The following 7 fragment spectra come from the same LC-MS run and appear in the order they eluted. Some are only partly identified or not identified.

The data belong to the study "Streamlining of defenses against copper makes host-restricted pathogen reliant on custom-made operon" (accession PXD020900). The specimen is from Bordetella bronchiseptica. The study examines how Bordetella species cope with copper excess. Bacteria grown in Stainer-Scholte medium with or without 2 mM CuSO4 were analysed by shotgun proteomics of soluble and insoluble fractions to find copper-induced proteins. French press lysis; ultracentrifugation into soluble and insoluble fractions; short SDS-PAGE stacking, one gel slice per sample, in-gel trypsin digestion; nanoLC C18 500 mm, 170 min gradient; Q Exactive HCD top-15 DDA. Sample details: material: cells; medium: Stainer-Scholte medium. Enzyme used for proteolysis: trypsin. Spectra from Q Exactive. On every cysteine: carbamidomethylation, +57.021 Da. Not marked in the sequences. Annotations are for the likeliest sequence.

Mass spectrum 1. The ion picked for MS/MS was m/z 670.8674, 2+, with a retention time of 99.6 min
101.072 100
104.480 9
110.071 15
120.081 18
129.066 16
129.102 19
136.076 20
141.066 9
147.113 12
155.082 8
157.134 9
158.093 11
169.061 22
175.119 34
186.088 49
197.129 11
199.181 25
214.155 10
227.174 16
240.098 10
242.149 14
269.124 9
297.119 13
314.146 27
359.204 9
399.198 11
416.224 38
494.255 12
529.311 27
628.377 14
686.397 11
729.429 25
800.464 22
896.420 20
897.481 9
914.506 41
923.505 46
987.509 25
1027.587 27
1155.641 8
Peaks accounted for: 175.119 y_1 +R | 359.204 y_3 +PS | 416.224 y_4 +G | 529.311 y_5 +I | 628.377 y_6 +V | 729.429 y_7 +T | 800.464 y_8 +A | 914.506 y_9 +N | 1027.587 y_10 +L | 1155.641 y_11 +Q | 186.088 b_2 +GQ | 314.146 b_3 +Q | 399.198 y_4-NH3 | 897.481 y_9-NH3 | 169.061 b_2-NH3 | 297.119 b_3-NH3 | 158.093 a_2 | 155.082 int(GP) | 214.155 int(QL-CO) | 242.149 int(QL) | 101.072 immonium Q
Call: GQQLNATVIGPSR, 0.99
PTMs: none | Molecular formula: C56H97N19O19 | Theoretical neutral mass: 1339.7208 Da | Share of listed intensity explained: 62% | Stretches of unproven order: G1-Q2, P11-S12

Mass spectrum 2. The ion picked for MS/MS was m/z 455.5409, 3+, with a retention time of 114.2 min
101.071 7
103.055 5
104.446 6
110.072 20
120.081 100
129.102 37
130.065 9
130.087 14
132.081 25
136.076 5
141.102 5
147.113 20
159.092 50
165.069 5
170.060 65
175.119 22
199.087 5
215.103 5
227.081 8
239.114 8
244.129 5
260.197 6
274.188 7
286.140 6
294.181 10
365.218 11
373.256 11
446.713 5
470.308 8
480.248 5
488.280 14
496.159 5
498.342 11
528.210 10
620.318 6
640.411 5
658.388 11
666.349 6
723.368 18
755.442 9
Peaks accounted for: 175.119 y_1 +R | 274.188 y_2 +V | 373.256 y_3 +V | 488.280 y_4 +D | 658.388 y_6 +GL | 496.159 b_4-CH4SO | 286.140 int(GLD) | 110.072 immonium H | 120.081 immonium F
Call: M[Oxidation]CDHFGLDVVR, 0.99
PTMs: oxidation on M1 | Molecular formula: C57H89N17O18S2 | Theoretical neutral mass: 1363.6013 Da | Share of listed intensity explained: 33% | Stretches of unproven order: M1-F5, G6-L7

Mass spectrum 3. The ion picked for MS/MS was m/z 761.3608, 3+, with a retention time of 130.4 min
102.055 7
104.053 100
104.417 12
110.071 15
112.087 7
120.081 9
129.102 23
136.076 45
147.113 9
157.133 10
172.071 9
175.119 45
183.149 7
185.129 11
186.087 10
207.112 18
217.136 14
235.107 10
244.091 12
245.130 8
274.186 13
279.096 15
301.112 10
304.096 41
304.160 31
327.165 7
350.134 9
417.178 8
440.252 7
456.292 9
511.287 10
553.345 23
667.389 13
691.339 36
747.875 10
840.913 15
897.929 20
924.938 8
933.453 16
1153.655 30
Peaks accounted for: 175.119 y_1 +R | 304.160 y_2 +E | 691.339 y_12^2 | 747.875 y_13^2 +L | 840.913 y_15^2 +GE | 897.929 y_16^2 +N | 933.453 y_17^2 +A | 304.096 b_3 +GDM | 417.178 b_4 +L | 924.938 y_17-NH3^2 | 157.133 int(LA-CO) | 172.071 int(NG) | 185.129 int(LA) | 186.087 int(AN) | 217.136 int(ML-CO) | 245.130 int(ML) | 301.112 int(NGE) | 102.055 immonium E | 104.053 immonium M | 112.087 immonium R-NH3
Call: GDMLANGELPPEAATPREEER, 0.90
PTMs: none | Molecular formula: C94H152N28O36S | Theoretical neutral mass: 2281.0645 Da | Share of listed intensity explained: 59% | Stretches of unproven order: G1-M3, G7-E8, P10-E19

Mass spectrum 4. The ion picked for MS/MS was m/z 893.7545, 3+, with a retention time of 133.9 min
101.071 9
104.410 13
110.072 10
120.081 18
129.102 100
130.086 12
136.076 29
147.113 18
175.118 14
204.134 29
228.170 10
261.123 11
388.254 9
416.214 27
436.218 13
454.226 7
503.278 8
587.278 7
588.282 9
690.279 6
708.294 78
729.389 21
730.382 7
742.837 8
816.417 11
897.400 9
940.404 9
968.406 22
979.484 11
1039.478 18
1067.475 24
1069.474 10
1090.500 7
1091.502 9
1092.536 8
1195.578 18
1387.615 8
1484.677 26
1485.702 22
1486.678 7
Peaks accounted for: 147.113 y_1 +K | 204.134 y_2 +G | 416.214 y_4 +PD | 587.278 y_6 +GN | 897.400 y_8 +FY | 1387.615 y_13 | 1484.677 y_14 +P | 742.837 y_14^2 | 708.294 b_6 | 968.406 b_8 +PY | 1067.475 b_9 +V | 1195.578 b_10 +K | 129.102 y_1-H2O | 130.086 y_1-NH3 | 690.279 b_6-H2O | 1039.478 a_9 | 228.170 int(VK) | 261.123 int(PY) | 101.071 immonium Q | 120.081 immonium F | 136.076 immonium Y
Call: YREGSDPYVKPGTGFQFYGNPDGK, 0.90
PTMs: none | Molecular formula: C122H171N31O38 | Theoretical neutral mass: 2678.2401 Da | Share of listed intensity explained: 70% | Stretches of unproven order: Y1-D6, P7-Y8, G12-Q16, F17-Y18, G19-N20, P21-D22

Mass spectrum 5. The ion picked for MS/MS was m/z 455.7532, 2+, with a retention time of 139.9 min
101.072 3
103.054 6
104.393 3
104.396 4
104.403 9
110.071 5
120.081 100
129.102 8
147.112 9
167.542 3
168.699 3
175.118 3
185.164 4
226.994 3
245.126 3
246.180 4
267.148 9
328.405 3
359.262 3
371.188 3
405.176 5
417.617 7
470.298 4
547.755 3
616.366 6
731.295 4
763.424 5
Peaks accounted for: 147.112 y_1 +K | 246.180 y_2 +V | 359.262 y_3 +L | 616.366 y_5 +EQ | 763.424 y_6 +F | 129.102 y_1-H2O | 470.298 y_4-NH3 | 267.148 a_2 | 371.188 int(EQL) | 405.176 int(FEQ) | 101.072 immonium Q | 120.081 immonium F
Call: FFEQLVK, 0.99
PTMs: none | Molecular formula: C45H67N9O11 | Theoretical neutral mass: 909.4960 Da | Share of listed intensity explained: 72% | Stretches of unproven order: E3-Q4

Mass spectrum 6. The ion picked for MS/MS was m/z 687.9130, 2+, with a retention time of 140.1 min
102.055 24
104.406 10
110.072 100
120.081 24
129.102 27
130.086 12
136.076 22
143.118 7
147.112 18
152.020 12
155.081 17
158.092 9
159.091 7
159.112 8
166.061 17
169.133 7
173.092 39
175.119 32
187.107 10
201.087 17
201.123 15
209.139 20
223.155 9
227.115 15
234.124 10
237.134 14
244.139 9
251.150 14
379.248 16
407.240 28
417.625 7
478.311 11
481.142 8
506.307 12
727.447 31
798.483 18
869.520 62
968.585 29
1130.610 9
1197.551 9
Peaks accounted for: 175.119 y_1 +R | 727.447 y_7 | 798.483 y_8 +A | 869.520 y_9 +A | 968.585 y_10 +V | 407.240 b_4 | 506.307 b_5 +V | 158.092 y_1-NH3 | 129.102 a_2 | 379.248 a_4 | 478.311 a_5 | 155.081 int(PG) | 209.139 int(HV-CO) | 223.155 int(IH-CO) | 237.134 int(HV) | 251.150 int(IH) | 110.072 immonium H
Call: VGIHVAAPGLAITR, 0.90
PTMs: none | Molecular formula: C62H107N19O16 | Theoretical neutral mass: 1373.8143 Da | Share of listed intensity explained: 59% | Stretches of unproven order: V1-H4, P8-T13

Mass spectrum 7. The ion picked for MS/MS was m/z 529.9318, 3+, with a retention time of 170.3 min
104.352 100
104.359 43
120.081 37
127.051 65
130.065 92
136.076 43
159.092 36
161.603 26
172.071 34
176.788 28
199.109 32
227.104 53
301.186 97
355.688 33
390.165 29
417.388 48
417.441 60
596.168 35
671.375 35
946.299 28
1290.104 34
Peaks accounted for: 301.186 y_3 +PGK | 671.375 y_6 +EIQ | 172.071 b_2 +GN | 390.165 int(PEY) | 136.076 immonium Y | 159.092 immonium W
Call: GNPEYWVAEIQPGK, 0.60 / another sequence or form, 0.40